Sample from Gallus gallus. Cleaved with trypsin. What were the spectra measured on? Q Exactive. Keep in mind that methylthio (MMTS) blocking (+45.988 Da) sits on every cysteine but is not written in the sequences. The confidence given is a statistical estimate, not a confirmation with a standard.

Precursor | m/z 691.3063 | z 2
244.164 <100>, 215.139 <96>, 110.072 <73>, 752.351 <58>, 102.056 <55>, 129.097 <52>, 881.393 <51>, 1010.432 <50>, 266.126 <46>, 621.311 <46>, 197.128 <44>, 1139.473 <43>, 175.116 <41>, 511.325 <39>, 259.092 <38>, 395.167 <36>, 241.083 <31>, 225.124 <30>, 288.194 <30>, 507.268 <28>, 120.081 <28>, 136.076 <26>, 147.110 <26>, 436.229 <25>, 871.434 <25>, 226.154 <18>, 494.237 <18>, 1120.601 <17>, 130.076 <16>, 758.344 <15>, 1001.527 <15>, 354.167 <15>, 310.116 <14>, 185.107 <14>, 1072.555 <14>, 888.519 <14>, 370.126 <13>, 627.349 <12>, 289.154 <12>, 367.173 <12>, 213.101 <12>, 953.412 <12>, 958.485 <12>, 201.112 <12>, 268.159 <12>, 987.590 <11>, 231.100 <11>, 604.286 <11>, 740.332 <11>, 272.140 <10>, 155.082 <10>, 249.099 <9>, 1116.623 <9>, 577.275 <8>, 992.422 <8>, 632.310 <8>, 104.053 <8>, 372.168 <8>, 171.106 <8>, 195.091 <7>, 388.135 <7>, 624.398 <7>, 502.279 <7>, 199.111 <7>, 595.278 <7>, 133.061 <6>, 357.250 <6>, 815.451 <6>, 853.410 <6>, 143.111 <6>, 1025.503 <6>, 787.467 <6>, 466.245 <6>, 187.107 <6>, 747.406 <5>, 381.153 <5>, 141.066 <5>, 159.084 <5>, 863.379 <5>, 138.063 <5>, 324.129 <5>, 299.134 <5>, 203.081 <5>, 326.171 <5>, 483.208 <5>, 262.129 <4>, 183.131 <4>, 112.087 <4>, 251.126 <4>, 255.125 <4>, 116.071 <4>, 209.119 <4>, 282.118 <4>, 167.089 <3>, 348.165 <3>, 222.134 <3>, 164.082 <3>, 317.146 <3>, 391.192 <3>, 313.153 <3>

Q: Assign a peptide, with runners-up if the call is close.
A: ELEEEMNAFNR
Confidence: almost certain, 99%

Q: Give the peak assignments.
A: a1 102.056 | imm. M 104.053 | imm. R-NH3 112.087 | imm. F 120.081 | y1 175.116 | a2 215.139 | b2-H2O 225.124 | y2-NH3 272.140 | b3-H2O 354.167 | int. EEE-H2O 370.126 | int. EEE 388.135 | y3 436.229 | b4-H2O 483.208 | y4 507.268 | y5-NH3 604.286 | y5 621.311 | y6 752.351 | y7-H2O 863.379 | y7 881.393 | y8-H2O 992.422 | y8 1010.432 | y9 1139.473

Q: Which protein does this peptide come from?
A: Septin (SEPTIN8, A0A8V0YP86), residues 388 to 398.

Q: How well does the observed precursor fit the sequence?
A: Using the theoretical m/z of 691.3063, one obtains an error of 0.0 ppm.